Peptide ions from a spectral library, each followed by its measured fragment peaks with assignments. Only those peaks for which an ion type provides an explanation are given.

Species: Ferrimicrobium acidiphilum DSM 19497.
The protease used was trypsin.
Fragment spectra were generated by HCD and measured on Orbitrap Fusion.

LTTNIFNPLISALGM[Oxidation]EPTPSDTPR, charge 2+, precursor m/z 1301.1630
373.221  2777 (y3)
430.230  2482 (b4)
543.316  1769 (b5)
672.340  4109 (y6)
690.374  1620 (b6)
787.404  1967 (b7-NH3)
804.429  2231 (b7)
870.435  4238 (y8)
999.476  2202 (y9)
1014.571  1578 (b9)
1139.529  2131 (y11-CH4SO)
1203.531  5656 (y11)
1316.616  3596 (y12)
1387.644  2578 (y13)
1474.687  10000 (y14)
1587.795  2265 (y15)
1733.903  2588 (y17-CH4SO)
1734.908  3162 (y17-CH4SO+i)
1797.910  7553 (y17)
1911.948  2793 (y18)
1912.960  3958 (b18-NH3)
Confidence: 99%

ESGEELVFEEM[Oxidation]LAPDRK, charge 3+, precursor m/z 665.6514
187.070  4373 (internal GE)
189.086  1004 (a2)
199.070  1378 (b2-H2O)
298.102  1976 (internal GEE-H2O)
303.213  2039 (y2)
316.113  1930 (internal GEE)
385.135  3228 (b4-H2O)
514.178  4185 (b5-H2O)
515.293  6553 (y4)
552.771  1566 (y9²⁺)
586.331  3223 (y5)
594.306  1716 (y10-CH4SO²⁺)
626.306  10000 (y10²⁺)
643.842  1580 (y11-CH4SO²⁺)
675.841  9326 (y11²⁺)
699.416  1869 (y6)
732.383  7949 (y12²⁺)
764.907  994 (y13-CH4SO²⁺)
787.900  1528 (y13-H2O²⁺)
788.401  1753 (y13-H2O²⁺+i)
796.905  5610 (y13²⁺)
797.406  7397 (y13²⁺+i)
846.454  1339 (y7)
857.939  916 (y15-CH4SO²⁺)
861.426  839 (y14²⁺)
889.937  3718 (y15²⁺)
890.438  5029 (y15²⁺+i)
933.451  1146 (y16²⁺)
933.954  1658 (y16²⁺+i)
975.494  1620 (y8)
1104.540  1497 (y9)
1251.606  2224 (y10)
Confidence: 99%

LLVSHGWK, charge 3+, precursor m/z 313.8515
110.071  1899 (imm(H))
129.102  2883 (y1-H2O)
130.086  1052 (y1-NH3)
147.113  2410 (y1)
159.112  875 (internal VS-CO)
185.165  5396 (internal LV-CO)
187.107  677 (internal VS)
195.087  1232 (internal HG)
197.104  667 (internal SH-CO)
199.180  4016 (a2)
213.161  941 (internal LV)
225.098  3726 (internal SH)
244.108  1022 (internal GW)
264.140  3237 (y4²⁺)
282.120  3308 (internal SHG)
307.656  3176 (y5²⁺)
333.193  1992 (y2)
357.187  774 (y6²⁺)
390.215  6802 (y3)
468.201  1667 (internal SHGW)
527.273  2378 (y4)
614.306  10000 (y5)
713.374  3083 (y6)
Confidence: 99%

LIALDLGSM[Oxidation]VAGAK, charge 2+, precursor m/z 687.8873
157.133  1316 (internal IA-CO)
185.128  985 (internal IA)
199.181  7720 (a2)
227.176  6284 (b2)
229.119  999 (internal LD)
275.172  1244 (y3)
298.213  5610 (b3)
300.157  2184 (internal ALD)
346.210  619 (y4)
413.240  1439 (internal IALD)
526.326  1508 (b5)
672.366  2561 (y8-CH4SO)
679.352  1377 (y7)
736.369  7119 (y8)
785.452  1548 (y9-CH4SO)
849.453  4370 (y9)
900.485  3259 (y10-CH4SO)
964.482  8960 (y10)
1013.563  2228 (y11-CH4SO)
1077.564  4082 (y11)
1084.605  4912 (y12-CH4SO)
1148.604  10000 (y12)
Confidence: 99%

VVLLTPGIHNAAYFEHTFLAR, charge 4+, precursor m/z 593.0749
171.148  5283 (a2)
199.143  3250 (b2)
199.179  1593 (internal LL-CO)
227.175  1576 (internal LL)
312.227  815 (b3)
328.222  839 (internal LLT)
372.708  527 (y6²⁺)
506.305  551 (y4)
583.292  739 (y9-H2O²⁺)
607.356  1044 (y5)
615.313  7700 (y16³⁺)
615.647  10000 (y16³⁺+i)
648.996  4412 (y17³⁺)
720.361  616 (y12²⁺)
720.858  714 (y12²⁺+i)
724.387  1207 (y19³⁺)
724.721  2834 (y19³⁺+i)
744.413  1118 (y6)
788.888  2155 (y13²⁺)
873.450  523 (y7)
873.940  909 (y15²⁺)
874.444  1334 (y15²⁺+i)
913.467  497 (y16-H2O²⁺)
922.468  5078 (y16²⁺)
922.969  7871 (y16²⁺+i)
972.993  1567 (y17²⁺)
973.493  2661 (y17²⁺+i)
1020.537  767 (y8)
1029.536  479 (y18²⁺)
1183.582  746 (y9)
Confidence: 99%

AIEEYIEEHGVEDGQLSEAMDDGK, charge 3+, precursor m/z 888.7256
157.134  3708 (a2)
185.129  2634 (b2)
204.134  933 (y2)
314.170  799 (b3)
319.163  1080 (y3)
434.187  945 (y4)
443.214  991 (b4)
606.279  1066 (b5)
636.270  1875 (y6)
765.313  1721 (y7)
844.364  1041 (y16²⁺)
852.343  6616 (y8)
965.427  4177 (y9)
973.414  1483 (y18²⁺)
973.908  1989 (y18²⁺+i)
1029.957  1931 (y19²⁺)
1030.461  2703 (y19²⁺+i)
1102.974  654 (y20-NH3²⁺)
1111.485  2288 (y20²⁺)
1150.504  1399 (y11)
1166.990  767 (y21-H2O²⁺)
1176.007  1987 (y21²⁺)
1176.510  3542 (y21²⁺+i)
1231.526  1855 (y22-H2O²⁺)
1240.530  4907 (y22²⁺)
1241.031  10000 (y22²⁺+i)
1265.526  1010 (y12)
1270.608  1509 (b11)
1394.570  1323 (y13)
1550.661  1188 (y15)
Confidence: 99%